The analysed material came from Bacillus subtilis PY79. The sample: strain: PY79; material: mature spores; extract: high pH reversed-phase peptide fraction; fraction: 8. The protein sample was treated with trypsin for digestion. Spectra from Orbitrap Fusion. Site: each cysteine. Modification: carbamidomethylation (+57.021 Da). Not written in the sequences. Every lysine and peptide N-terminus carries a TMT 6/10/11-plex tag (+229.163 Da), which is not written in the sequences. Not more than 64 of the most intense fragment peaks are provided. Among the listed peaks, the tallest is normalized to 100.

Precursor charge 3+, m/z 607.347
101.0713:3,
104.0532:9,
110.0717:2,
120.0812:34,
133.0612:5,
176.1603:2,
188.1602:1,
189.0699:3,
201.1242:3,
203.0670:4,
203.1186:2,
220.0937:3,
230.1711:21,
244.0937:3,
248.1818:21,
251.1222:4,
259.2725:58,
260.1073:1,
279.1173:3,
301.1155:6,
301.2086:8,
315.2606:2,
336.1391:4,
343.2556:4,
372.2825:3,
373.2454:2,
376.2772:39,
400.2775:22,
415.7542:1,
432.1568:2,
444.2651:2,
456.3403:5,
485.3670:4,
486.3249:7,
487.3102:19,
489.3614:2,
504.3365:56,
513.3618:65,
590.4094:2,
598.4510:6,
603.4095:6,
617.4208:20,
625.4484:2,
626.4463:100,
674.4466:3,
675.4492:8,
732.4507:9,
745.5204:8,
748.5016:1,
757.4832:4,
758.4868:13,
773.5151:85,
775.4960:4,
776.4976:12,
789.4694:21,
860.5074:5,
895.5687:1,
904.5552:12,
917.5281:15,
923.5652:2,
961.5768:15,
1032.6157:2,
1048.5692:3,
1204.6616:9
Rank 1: unidentified
Measured neutral mass: 1819.019 Da